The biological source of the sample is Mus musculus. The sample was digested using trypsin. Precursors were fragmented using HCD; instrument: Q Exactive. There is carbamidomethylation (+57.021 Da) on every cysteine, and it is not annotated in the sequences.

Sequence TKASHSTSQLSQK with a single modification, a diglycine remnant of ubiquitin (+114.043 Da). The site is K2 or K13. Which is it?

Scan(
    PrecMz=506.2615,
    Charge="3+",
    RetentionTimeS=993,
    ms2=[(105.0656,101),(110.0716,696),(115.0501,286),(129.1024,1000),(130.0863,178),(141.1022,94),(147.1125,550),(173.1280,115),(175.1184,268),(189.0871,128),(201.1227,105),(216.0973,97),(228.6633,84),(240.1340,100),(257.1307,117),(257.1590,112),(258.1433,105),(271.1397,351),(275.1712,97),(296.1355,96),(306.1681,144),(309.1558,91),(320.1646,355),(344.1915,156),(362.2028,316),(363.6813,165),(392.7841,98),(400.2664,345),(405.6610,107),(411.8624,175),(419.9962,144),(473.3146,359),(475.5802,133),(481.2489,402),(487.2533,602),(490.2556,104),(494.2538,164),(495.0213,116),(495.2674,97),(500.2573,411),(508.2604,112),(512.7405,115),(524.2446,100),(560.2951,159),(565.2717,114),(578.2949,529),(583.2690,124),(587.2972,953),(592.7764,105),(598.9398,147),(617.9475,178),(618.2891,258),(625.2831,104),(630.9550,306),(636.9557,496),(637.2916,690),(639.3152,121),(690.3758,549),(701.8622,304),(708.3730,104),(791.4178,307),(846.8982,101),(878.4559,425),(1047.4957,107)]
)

Modified at K2: TK[GG]ASHSTSQLSQK. A modification at K2 accounts for y1 at 147.1125, y11++ at 587.2972 and y6 at 690.3758, whereas one at K13 does not.

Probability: 99%
Explained peaks:
immonium H: 110.0716
y1-H2O: 129.1024
y1-NH3: 130.0863
y1: 147.1125
y2-H2O: 257.1590
y2-NH3: 258.1433
y2: 275.1712
int. ASH: 296.1355
b5++: 320.1646
b2: 344.1915
y3: 362.2028
b6++: 363.6813
precursor-H2O+++: 500.2573
y9++: 508.2604
b9-H2O++: 512.7405
b10++: 578.2949
y11++: 587.2972
b5: 639.3152
y6: 690.3758
y12++: 708.3730
y7: 791.4178
y8: 878.4559